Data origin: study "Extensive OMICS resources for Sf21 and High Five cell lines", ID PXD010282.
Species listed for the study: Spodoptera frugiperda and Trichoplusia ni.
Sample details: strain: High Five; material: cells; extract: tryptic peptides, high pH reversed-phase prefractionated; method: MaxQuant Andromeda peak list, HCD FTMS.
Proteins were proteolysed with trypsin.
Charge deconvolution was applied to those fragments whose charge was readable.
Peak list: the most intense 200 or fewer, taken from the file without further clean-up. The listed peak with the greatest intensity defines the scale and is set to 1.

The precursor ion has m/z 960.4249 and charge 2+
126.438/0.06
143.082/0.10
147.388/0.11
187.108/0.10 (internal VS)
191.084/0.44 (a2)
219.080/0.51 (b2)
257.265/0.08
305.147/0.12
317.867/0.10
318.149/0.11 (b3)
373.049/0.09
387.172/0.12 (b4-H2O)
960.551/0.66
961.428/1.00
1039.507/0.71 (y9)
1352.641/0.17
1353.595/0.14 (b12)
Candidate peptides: {"SMVSVDDM[Oxidation]PDLFASFDK": "90%"}
Formula: C83H126N18O30S2; Monoisotopic mass: 1918.8329 Da; Matched intensity: 46%; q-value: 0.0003; Measured neutral mass: 1918.835 Da; Residues whose order the peaks leave open: S1-M2, S4-M8, P9-F12, A13-K17